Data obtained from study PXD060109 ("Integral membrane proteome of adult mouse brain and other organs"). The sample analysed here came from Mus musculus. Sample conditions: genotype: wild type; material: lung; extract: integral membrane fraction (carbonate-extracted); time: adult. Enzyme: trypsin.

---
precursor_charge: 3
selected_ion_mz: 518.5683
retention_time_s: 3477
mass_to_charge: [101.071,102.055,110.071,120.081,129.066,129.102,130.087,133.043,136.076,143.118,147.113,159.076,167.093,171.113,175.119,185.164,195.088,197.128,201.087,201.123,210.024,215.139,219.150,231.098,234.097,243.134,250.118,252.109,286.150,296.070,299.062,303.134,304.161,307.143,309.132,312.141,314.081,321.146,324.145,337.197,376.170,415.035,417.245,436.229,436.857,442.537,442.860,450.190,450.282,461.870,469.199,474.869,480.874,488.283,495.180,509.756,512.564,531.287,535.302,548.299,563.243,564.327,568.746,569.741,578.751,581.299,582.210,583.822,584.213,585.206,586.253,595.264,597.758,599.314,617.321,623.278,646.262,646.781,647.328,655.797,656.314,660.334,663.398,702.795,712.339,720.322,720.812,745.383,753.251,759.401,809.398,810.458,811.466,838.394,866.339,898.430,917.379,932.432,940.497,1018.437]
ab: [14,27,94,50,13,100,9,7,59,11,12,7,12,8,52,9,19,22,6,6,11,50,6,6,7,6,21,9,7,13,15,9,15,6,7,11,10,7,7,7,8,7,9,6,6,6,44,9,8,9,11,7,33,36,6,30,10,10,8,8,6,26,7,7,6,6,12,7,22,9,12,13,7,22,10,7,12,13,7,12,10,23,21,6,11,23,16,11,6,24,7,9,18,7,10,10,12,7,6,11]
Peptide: IGGHGAEYGAEALER, carrying an aluminium ion in place of three protons (+23.958 Da) at an undetermined site
ID confidence: 0.90
Not ruled out: -
Neutral mass: 1552.683 Da
Interpreted peaks:
mz,ion
102.055,immonium E
110.071,immonium H
136.076,immonium Y
143.118,a2
171.113,b2
175.119,y1
252.109,internal GGH
286.150,y2-H2O
304.161,y2
309.132,internal GGHG
417.245,y3
442.860,y12(3+)
461.870,y13(3+)
480.874,y14(3+)
488.283,y4
512.564,parent-H2O(3+)
586.253,y11-H2O(2+)
595.264,y11(2+)
599.314,y5-H2O
617.321,y5
720.812,y14(2+)
745.383,y7
866.339,b9